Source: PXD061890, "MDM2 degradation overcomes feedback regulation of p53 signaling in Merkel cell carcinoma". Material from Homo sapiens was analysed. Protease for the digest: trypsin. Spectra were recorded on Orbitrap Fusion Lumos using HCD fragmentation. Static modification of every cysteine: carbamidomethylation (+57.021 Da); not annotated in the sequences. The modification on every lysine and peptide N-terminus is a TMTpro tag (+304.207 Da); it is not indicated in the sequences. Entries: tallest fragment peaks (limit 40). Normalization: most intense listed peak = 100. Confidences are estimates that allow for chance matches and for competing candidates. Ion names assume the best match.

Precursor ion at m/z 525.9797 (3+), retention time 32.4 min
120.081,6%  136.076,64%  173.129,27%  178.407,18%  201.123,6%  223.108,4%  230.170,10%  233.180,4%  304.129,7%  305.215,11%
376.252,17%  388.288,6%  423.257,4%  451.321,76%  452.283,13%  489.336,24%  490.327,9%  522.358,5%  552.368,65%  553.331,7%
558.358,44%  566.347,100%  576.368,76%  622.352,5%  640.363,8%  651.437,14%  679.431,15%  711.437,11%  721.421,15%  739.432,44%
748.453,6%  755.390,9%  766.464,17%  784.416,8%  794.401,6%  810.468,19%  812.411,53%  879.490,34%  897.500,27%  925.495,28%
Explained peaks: [(451.321, "y1"), (566.347, "y2"), (679.431, "y3"), (766.464, "y4"), (376.252, "b1"), (489.336, "b2"), (576.368, "b3"), (739.432, "b4"), (810.468, "b5"), (897.500, "b6"), (748.453, "y4-H2O"), (558.358, "b3-H2O"), (721.421, "b4-H2O"), (879.490, "b6-H2O"), (711.437, "a4"), (173.129, "int. LS-CO"), (201.123, "int. LS"), (136.076, "immonium Y"), (305.215, "intact tag")]
Candidate: ALSYASLDK (confidence 99%)
Formula: C59[13C]14H120N12[15N]4O21
Monoisotopic mass: 1574.9165 Da
Mass error: +0.5 ppm
Matched intensity: 69%
Bond coverage: 8 of 8
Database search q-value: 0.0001
Protein match: Rapamycin-insensitive companion of mTOR (RICTOR, Q6R327)
Protein positions: 1383-1391
Taxon: Homo sapiens
Residues the ladder does not order: none